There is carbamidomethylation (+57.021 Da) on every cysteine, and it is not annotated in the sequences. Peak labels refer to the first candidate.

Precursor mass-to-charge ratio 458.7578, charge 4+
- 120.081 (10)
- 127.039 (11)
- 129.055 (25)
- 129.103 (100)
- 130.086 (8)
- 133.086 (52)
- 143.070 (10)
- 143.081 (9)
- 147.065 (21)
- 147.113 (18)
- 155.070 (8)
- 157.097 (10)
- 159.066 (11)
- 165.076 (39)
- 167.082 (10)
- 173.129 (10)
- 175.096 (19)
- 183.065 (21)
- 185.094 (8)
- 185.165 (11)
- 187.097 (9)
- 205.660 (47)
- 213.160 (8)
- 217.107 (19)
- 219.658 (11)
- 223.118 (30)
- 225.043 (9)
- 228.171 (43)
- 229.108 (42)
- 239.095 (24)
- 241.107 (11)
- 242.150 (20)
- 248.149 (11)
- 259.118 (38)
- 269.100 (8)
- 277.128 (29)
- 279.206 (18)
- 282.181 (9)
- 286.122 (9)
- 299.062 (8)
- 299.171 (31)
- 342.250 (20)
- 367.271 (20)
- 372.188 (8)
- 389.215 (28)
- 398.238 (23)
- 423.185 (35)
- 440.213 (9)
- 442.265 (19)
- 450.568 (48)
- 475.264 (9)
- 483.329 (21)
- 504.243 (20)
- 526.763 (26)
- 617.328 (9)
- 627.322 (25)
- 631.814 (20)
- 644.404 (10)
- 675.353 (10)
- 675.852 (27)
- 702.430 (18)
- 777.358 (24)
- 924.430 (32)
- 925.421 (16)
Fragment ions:
147.113: y1
389.215: y4
504.243: y5
617.328: y6
777.358: y7
924.430: y8
526.763: y9^2+
675.353: y12^2+
450.568: y12^3+
483.329: b5
129.103: y1-H2O
130.086: y1-NH3
372.188: y4-NH3
282.181: b6-NH3^2+
242.150: AAV internal
120.081: imm. F
Best match: IKAAVPSIKFCLDNGAK
P(correct): 0.99
Elemental formula: C82H138N22O23S; Calculated mass: 1831.0026 Da

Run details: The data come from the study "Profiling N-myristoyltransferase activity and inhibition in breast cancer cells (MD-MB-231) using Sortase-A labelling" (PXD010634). Biological source: Homo sapiens. Lysates labelled with SrtA and Biotin-ALPET-Haa (or no enzyme), chloroform/methanol precipitation, trypsin digestion, NeutrAvidin peptide enrichment, stage-tip desalting; nanoLC (50 cm PepMap, 2 h gradient) Q Exactive DDA HCD, label-free. Sample conditions: strain: MDA-MB-231; material: cell lysate; treatment: IMP-1088 (NMT inhibitor); dose: 100 nM; time: 24 h; medium: low-glucose DMEM with 10% FBS; extract: SrtA labelling with Biotin-ALPET-Haa, biotin peptide enrichment. For digestion, trypsin was used. MS/MS on Q Exactive, fragmentation by HCD.